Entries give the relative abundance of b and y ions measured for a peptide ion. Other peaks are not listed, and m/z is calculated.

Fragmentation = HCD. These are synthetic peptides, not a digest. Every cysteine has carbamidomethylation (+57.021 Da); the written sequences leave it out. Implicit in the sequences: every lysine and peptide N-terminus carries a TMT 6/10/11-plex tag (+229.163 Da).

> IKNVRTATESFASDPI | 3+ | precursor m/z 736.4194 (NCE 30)
229.155	509	y2
343.254	30	b1
344.182	40	y3
736.453	999	b9++
779.969	50	b10++
853.504	70	b11++
889.022	80	b12++
932.538	70	b13++
990.052	629	b14++

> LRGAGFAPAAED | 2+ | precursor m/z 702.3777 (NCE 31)
134.045	20	y1
263.087	60	y2
334.124	80	y3
343.254	20	b1
405.162	20	y4
416.256	40	b6++
451.774	260	b7++
499.355	30	b2
500.301	280	b8++
502.214	450	y5
535.819	819	b9++
571.338	859	b10++
573.251	60	y6
627.414	10	b4
635.859	999	b11++
684.435	20	b5
831.504	80	b6
902.541	390	b7
1061.501	10	y11
1070.631	90	b9
1141.668	90	b10

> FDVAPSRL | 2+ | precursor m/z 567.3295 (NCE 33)
132.102	48	y1
377.239	143	b1
472.288	119	y4
492.266	999	b2
501.782	547	b7++
543.325	166	y5
591.334	262	b3
642.393	714	y6
662.371	690	b4
757.420	143	y7
846.456	71	b6